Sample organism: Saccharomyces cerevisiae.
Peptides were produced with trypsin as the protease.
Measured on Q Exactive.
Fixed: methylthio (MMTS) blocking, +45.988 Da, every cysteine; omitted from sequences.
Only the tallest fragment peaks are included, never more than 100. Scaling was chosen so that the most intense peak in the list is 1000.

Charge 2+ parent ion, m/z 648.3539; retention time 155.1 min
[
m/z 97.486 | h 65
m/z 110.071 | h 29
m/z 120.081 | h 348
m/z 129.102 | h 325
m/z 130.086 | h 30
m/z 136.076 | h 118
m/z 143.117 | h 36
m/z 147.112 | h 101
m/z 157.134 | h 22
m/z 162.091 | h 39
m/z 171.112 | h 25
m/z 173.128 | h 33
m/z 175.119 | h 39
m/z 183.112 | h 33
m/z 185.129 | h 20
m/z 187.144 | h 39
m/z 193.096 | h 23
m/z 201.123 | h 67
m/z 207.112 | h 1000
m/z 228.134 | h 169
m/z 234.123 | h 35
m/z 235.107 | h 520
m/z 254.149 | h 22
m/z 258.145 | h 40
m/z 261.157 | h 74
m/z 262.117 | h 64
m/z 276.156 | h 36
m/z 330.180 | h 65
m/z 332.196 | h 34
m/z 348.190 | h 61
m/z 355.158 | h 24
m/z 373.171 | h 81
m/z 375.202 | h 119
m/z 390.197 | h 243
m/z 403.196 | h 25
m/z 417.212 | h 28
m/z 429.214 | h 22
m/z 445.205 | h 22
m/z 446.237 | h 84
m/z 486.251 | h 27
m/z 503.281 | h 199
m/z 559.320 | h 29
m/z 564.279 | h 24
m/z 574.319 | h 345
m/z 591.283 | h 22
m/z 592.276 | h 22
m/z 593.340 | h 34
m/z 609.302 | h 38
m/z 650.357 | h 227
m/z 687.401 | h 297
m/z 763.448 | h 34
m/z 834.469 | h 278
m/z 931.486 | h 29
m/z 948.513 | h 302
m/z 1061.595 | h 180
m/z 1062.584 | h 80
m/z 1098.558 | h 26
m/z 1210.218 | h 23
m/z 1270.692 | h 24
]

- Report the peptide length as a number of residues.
  The peptide has 11 residues.

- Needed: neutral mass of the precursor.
  Taking the proton mass 1.00728 off the m/z and then multiplying by 2 gives 1294.693 Da.

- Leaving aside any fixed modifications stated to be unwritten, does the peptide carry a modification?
  None.

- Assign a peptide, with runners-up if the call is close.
  SFLNFLALNEK (almost certain)

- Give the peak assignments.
  207.112 a_2
235.107 b_2
120.081 imm F
574.319 y_5
129.102 y_1-18
948.513 y_8
687.401 y_6
834.469 y_7
390.197 y_3
503.281 y_4
1061.595 y_9
228.134 int LN
375.202 int FLN
147.112 y_1
446.237 int NFLA
373.171 y_3-17
261.157 int FL
330.180 b_3-18
262.117 int NF
348.190 b_3
258.145 y_2-18
609.302 b_5
276.156 y_2
234.123 int NF-28
332.196 int FLA
130.086 y_1-17
931.486 y_8-17
486.251 y_4-17
157.134 int LA-28
445.205 b_4-17
592.276 b_5-17
185.129 int LA

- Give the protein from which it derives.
  Uncharacterized protein IRC8 (IRC8, P47046), residues 305 to 315.

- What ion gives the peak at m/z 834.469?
  m/z 834.469 is labelled y_7, which refers to the last 7 residues (FLALNEK), charge 1+.

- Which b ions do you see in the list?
  b2, b3 and b5.

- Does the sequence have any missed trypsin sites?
  None present.